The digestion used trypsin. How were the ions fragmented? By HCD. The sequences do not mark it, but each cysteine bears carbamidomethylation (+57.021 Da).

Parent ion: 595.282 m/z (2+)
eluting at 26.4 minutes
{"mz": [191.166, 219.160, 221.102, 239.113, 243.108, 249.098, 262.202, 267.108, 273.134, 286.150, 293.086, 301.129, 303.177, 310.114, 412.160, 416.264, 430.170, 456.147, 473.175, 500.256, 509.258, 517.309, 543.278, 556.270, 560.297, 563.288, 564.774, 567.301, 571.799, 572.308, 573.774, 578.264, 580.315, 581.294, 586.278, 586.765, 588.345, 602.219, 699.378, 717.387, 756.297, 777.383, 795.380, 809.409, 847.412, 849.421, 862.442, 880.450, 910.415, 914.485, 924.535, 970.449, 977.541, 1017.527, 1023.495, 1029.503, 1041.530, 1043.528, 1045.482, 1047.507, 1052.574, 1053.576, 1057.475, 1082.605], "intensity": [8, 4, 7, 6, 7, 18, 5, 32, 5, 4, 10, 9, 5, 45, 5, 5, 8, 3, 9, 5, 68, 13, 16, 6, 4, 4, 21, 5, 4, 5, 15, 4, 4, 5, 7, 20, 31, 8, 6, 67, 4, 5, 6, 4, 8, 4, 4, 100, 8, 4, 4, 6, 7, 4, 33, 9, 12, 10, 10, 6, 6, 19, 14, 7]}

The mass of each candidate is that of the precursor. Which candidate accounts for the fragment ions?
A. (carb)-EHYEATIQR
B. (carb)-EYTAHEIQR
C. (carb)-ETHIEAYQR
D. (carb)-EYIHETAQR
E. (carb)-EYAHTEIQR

Answer: A
The matched b and y ions number 10 for A, 4 for B, 3 for C, 3 for D and 4 for E.

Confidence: high
Ion assignments:
* 273.134 = int. HY-CO
* 286.150 = y(2)-NH3
* 301.129 = int. HY
* 303.177 = y(2)
* 310.114 = b(2)
* 412.160 = int. HYE-H2O
* 416.264 = y(3)
* 430.170 = int. HYE
* 473.175 = b(3)
* 500.256 = y(8)-H2O++
* 509.258 = y(8)++
* 517.309 = y(4)
* 586.278 = prec-H2O++
* 586.765 = prec-NH3++
* 588.345 = y(5)
* 602.219 = b(4)
* 699.378 = y(6)-H2O
* 717.387 = y(6)
* 756.297 = b(6)-H2O
* 862.442 = y(7)-H2O
* 880.450 = y(7)